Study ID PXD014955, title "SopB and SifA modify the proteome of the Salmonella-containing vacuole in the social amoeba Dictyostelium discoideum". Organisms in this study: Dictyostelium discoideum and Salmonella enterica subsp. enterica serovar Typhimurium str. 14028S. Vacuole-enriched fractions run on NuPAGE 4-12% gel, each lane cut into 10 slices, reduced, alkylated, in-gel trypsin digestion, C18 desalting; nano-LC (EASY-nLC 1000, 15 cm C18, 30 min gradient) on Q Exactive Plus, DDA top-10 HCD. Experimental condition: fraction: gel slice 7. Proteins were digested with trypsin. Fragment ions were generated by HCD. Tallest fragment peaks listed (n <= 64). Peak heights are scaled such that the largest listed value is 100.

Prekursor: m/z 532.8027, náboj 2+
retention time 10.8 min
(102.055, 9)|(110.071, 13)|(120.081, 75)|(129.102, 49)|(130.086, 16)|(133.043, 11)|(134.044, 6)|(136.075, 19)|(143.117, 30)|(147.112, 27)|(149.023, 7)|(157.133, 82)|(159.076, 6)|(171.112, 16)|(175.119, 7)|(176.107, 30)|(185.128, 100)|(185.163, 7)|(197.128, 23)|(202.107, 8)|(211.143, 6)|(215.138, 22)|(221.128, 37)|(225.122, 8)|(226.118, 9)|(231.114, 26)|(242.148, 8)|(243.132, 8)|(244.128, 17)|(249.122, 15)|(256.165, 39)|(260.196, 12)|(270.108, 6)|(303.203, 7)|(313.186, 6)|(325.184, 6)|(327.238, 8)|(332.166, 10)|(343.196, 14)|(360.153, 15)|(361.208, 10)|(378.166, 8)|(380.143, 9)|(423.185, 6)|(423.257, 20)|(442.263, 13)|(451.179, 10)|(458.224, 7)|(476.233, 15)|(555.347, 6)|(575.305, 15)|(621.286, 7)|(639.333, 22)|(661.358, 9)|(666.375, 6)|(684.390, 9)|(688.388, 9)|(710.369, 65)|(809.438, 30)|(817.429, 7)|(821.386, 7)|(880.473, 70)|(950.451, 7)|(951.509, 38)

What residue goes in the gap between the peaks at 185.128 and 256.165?
Gap 71.037: alanine (A), residue mass 71.037.

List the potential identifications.
IAAVASEYIK [99%]

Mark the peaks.
y1 (147.112), y2 (260.196), y3 (423.257), y5 (639.333), y6 (710.369), y7 (809.438), y8 (880.473), y9 (951.509), b2 (185.128), b3 (256.165), y1-H2O (129.102), y1-NH3 (130.086), a2 (157.133), internal-AV-CO (143.117), internal-AS (159.076), internal-AV (171.112), internal-AAV (242.148), internal-AAVA (313.186), internal-SEY (380.143), internal-ASEY (451.179), immonium E (102.055), immonium Y (136.075)

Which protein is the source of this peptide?
Annexin A7 (nxnA, P24639, Dictyostelium discoideum), residues 351 to 360.